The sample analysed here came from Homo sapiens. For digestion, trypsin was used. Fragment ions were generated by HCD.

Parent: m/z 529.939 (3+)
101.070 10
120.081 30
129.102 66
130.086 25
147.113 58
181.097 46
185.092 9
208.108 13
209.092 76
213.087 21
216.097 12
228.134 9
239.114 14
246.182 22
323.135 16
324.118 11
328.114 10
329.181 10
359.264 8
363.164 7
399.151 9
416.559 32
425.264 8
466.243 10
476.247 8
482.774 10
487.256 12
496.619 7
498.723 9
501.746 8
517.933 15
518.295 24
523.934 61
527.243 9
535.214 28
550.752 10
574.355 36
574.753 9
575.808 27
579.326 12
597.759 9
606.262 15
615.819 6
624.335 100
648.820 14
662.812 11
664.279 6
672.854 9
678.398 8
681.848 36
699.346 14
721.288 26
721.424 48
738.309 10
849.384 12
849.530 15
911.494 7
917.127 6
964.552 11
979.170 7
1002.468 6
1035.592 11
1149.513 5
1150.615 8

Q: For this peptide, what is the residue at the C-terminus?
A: Lysine (K)

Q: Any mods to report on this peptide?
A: Negative.

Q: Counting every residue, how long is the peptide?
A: The peptide is 14 residues long.

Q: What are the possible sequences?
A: QPDPDADKFSQLVK 0.99

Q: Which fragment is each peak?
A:
101.07 a_1
120.08 immonium F
129.10 y_1-H2O
130.09 y_1-NH3
147.11 y_1
185.09 internal PD-CO
208.11 b_2-H2O
209.09 b_2-NH3
213.09 internal PD
216.10 internal SQ
246.18 y_2
323.14 b_3-H2O
324.12 b_3-NH3
328.11 internal DPD
329.18 internal SQL
359.26 y_3
363.16 internal FSQ
399.15 internal DPDA
416.56 y_11+++
425.26 y_7++
476.25 internal FSQL
482.77 y_8++
487.26 y_13+++
498.72 b_9-H2O++
518.30 y_9++
523.93 precursor-H2O+++
527.24 internal PDADK
535.21 b_5-H2O
574.36 y_5
575.81 y_10++
615.82 y_11-NH3++
624.34 y_11++
662.81 b_12-H2O++
681.85 y_12++
721.42 y_6
964.55 y_8
1035.59 y_9
1150.62 y_10